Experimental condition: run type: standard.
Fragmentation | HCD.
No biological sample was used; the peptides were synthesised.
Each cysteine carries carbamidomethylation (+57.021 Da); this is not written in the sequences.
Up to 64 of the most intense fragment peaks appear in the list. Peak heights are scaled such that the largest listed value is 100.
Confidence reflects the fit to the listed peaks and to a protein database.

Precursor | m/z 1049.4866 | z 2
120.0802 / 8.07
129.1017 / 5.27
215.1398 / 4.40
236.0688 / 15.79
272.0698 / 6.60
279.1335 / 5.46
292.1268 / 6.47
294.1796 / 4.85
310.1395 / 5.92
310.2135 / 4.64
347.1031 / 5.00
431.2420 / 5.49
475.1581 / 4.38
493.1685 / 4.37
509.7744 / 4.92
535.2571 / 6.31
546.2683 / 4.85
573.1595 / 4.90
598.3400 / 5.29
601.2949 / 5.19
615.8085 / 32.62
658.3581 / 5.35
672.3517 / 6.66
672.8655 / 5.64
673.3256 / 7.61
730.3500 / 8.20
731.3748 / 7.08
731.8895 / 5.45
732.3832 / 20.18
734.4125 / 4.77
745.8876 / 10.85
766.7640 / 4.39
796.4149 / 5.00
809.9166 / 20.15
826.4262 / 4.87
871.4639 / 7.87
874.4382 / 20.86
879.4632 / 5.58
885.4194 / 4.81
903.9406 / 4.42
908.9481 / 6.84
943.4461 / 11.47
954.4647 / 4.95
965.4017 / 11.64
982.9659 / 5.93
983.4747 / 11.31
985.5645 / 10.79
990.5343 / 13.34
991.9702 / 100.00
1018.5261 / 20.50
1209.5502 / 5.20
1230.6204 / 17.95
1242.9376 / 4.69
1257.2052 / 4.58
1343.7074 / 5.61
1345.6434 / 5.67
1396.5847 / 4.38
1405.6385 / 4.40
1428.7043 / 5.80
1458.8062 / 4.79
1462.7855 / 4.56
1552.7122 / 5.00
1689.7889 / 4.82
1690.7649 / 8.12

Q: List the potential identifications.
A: DPPVHFRHFPDIFQECG (99%)

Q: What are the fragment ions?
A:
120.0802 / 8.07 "Imm-F"
129.1017 / 5.27 "?"
215.1398 / 4.40 "?"
236.0688 / 15.79 "y2"
272.0698 / 6.60 "?"
279.1335 / 5.46 "?"
292.1268 / 6.47 "b3-H2O"
294.1796 / 4.85 "internal-PPV"
310.1395 / 5.92 "b3"
310.2135 / 4.64 "?"
347.1031 / 5.00 "y3-H2O"
431.2420 / 5.49 "internal-PPVH"
475.1581 / 4.38 "y4-H2O"
493.1685 / 4.37 "y4"
509.7744 / 4.92 "?"
535.2571 / 6.31 "?"
546.2683 / 4.85 "b5"
573.1595 / 4.90 "?"
598.3400 / 5.29 "?"
601.2949 / 5.19 "internal-PDIFQ"
615.8085 / 32.62 "b10++"
658.3581 / 5.35 "?"
672.3517 / 6.66 "?"
672.8655 / 5.64 "?"
673.3256 / 7.61 "b11++"
730.3500 / 8.20 "?"
731.3748 / 7.08 "?"
731.8895 / 5.45 "?"
732.3832 / 20.18 "?"
734.4125 / 4.77 "internal-PPVHFR"
745.8876 / 10.85 "?"
766.7640 / 4.39 "?"
796.4149 / 5.00 "?"
809.9166 / 20.15 "?"
826.4262 / 4.87 "?"
871.4639 / 7.87 "?"
874.4382 / 20.86 "?"
879.4632 / 5.58 "?"
885.4194 / 4.81 "?"
903.9406 / 4.42 "?"
908.9481 / 6.84 "?"
943.4461 / 11.47 "y15++"
954.4647 / 4.95 "?"
965.4017 / 11.64 "y8"
982.9659 / 5.93 "y16-H2O++"
983.4747 / 11.31 "y16-H2O++ isotope"
985.5645 / 10.79 "?"
990.5343 / 13.34 "?"
991.9702 / 100.00 "y16++"
1018.5261 / 20.50 "?"
1209.5502 / 5.20 "?"
1230.6204 / 17.95 "b10"
1242.9376 / 4.69 "?"
1257.2052 / 4.58 "?"
1343.7074 / 5.61 "?"
1345.6434 / 5.67 "b11"
1396.5847 / 4.38 "?"
1405.6385 / 4.40 "y11"
1428.7043 / 5.80 "?"
1458.8062 / 4.79 "?"
1462.7855 / 4.56 "?"
1552.7122 / 5.00 "y12"
1689.7889 / 4.82 "?"
1690.7649 / 8.12 "?"